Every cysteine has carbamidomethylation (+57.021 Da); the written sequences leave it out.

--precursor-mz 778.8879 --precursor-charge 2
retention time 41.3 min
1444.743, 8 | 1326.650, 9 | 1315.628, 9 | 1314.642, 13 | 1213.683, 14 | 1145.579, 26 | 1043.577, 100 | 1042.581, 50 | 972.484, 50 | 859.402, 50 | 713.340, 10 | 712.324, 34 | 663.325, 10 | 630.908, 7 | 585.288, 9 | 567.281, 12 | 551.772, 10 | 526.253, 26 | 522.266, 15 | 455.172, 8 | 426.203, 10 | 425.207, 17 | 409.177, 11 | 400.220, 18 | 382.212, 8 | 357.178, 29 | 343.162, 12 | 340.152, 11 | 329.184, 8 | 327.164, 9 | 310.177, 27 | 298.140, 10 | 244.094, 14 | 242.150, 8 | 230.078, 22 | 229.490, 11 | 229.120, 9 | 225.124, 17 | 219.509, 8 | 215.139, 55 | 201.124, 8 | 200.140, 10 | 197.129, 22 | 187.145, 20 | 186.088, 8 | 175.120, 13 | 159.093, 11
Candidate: ELDNILFWTDYK
How sure: 99%
Modified residues: none
Theoretical neutral mass: 1555.7559 Da
Share of listed intensity explained: 35%
Cleavages seen: 6 of 11
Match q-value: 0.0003
Measured neutral mass: 1555.761 Da
Residues whose order the peaks leave open: E1-L2, D3-I5, F7-W8, Y11-K12
Marked peaks: Imm-W (159.093), a2 (215.139), b2-H2O (225.124), y2 (310.177), b3-H2O (340.152), int LDN (343.162), y3 (425.207), y4 (526.253), b5-H2O (567.281), b5 (585.288), y6 (859.402), y7 (972.484), y10 (1314.642)

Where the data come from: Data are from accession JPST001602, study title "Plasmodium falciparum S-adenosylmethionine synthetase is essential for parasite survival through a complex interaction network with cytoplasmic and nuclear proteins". Sample conditions: organism: Plasmodium falciparum; strain: NF54; extract: streptavidin pull-down of biotinylated proteins; method: nanoLC-MS/MS Orbitrap Exploris 480 DDA positive mode. Digestion: trypsin. The peptide ions were fragmented by HCD.